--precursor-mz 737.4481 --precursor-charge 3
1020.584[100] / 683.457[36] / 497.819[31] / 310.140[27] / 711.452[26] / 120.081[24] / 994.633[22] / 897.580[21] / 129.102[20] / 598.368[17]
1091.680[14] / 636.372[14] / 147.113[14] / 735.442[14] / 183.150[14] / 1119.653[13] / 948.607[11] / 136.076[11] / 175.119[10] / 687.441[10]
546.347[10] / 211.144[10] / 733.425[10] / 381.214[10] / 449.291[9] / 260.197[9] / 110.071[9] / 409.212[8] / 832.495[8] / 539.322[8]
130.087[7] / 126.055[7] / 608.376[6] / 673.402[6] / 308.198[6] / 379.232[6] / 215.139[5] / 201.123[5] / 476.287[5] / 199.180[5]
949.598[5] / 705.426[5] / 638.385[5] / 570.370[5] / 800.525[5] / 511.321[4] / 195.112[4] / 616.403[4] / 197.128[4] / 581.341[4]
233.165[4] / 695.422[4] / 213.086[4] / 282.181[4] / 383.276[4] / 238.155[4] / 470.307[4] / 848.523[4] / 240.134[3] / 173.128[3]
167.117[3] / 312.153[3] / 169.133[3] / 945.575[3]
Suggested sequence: LLRSQIPPDVPPPLASGLVLK
P(correct): 99%
Alternative assignments: none in contention
Chemical formula: C103H176N26O27
Theoretical neutral mass: 2209.3198 Da
Mass error: +1.2 ppm
Explained intensity: 72%
Backbone bonds with an ion: 13 of 20
Labelled peaks: 129.102 [y1-H2O], 130.087 [y1-NH3], 147.113 [y1], 167.117 [int(PP-CO)], 169.133 [int(VP-CO)], 183.150 [int(IP-CO)], 195.112 [int(PP)], 197.128 [int(VP)], 199.180 [a2], 211.144 [int(IP)], 213.086 [int(PD)], 260.197 [y2], 282.181 [int(PLA)], 308.198 [int(IPP)], 310.140 [int(PPD)], 312.153 [int(PDV)], 379.232 [int(PPLA)], 383.276 [b3], 409.212 [int(PPDV)], 449.291 [y9²⁺], 470.307 [b4], 476.287 [int(PPPLA)], 497.819 [y10²⁺], 539.322 [int(PLASGL)], 546.347 [y11²⁺], 570.370 [a5], 581.341 [b5-NH3], 598.368 [b5], 616.403 [y6], 683.457 [a6], 687.441 [y7], 711.452 [b6], 800.525 [y8], 897.580 [y9], 994.633 [y10], 1020.584 [b9], 1091.680 [y11], 1119.653 [b10]

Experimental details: Sample conditions: run type: standard. Tandem mass spectra were obtained by HCD. No biological sample was used; the peptides were synthesised.